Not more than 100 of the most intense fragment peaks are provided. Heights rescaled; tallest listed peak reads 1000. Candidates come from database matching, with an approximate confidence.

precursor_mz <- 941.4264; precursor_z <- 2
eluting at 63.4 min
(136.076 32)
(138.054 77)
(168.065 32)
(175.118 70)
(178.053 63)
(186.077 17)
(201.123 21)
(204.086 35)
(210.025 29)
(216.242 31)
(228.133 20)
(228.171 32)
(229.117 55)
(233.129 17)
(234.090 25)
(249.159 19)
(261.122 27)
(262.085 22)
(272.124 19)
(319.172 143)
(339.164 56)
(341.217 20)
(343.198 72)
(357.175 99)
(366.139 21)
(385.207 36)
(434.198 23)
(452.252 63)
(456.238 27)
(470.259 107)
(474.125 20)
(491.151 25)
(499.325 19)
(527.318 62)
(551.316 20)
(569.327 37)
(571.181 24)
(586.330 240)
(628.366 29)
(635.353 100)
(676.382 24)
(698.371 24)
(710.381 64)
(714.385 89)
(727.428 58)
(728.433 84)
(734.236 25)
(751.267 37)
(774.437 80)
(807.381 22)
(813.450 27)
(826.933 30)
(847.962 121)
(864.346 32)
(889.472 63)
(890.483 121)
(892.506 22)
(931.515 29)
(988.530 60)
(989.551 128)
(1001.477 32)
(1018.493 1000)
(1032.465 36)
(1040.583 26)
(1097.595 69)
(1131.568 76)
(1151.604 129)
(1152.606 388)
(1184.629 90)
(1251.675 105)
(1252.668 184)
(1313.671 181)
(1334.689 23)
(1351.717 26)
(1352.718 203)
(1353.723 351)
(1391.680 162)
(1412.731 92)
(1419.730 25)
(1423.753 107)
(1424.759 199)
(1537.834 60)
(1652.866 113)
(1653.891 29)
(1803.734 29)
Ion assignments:
175.12  y(1)
635.35  y(5)
807.38  y(7)
1018.49  y(9)
1131.57  y(10)
1391.68  y(12)
262.09  b(2)
491.15  b(4)
751.27  b(6)
864.35  b(7)
1001.48  y(9)-NH3
474.13  b(4)-NH3
571.18  b(5)-NH3
734.24  b(6)-NH3
234.09  a(2)
136.08  Imm-Y
First choice: SC[+71.0371]DNPYIPNGDYSPLR
Reliability: toss-up

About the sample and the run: Species: Homo sapiens. Recorded for this sample: material: depleted plasma; treatment: adalimumab; clinical group: axial spondyloarthritis, responder. The protease here was trypsin. Data were collected on Q Exactive HF.